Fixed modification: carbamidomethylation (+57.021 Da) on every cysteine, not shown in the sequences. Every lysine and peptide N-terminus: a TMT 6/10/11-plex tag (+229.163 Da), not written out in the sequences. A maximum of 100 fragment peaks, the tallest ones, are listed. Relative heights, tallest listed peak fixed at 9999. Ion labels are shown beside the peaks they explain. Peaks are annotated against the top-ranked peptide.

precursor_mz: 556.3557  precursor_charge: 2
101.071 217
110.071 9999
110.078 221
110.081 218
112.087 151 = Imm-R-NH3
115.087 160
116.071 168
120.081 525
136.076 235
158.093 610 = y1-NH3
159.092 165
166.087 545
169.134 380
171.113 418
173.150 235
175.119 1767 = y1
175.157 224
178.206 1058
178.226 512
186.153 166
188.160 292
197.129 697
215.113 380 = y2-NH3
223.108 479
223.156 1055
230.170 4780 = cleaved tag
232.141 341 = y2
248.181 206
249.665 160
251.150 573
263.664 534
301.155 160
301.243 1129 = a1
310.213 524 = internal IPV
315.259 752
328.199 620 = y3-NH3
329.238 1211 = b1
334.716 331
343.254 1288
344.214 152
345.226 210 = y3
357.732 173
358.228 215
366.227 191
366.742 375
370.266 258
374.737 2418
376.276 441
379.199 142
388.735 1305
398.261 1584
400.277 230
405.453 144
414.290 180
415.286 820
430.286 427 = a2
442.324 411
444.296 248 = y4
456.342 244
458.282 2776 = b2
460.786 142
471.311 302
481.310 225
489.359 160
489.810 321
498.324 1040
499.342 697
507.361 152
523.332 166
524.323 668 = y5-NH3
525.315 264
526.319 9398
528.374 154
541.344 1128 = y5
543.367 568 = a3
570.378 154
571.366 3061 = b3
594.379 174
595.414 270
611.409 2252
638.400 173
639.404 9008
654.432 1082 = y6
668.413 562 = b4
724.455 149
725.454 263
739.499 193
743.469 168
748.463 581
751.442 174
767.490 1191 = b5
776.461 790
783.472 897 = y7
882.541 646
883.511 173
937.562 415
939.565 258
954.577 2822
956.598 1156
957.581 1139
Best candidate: VEIPVLGR, near certain, 99%
Monoisotopic mass: 1110.6964 Da; Organism: Mus musculus; Measured neutral mass: 1110.697 Da; Order not shown by the fragments: none

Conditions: organism=Mus musculus. Experimental condition: run type: fraction series; material: soleus muscle. Digestion of the proteins employed trypsin. Spectra from LTQ Orbitrap Elite, fragmentation method HCD.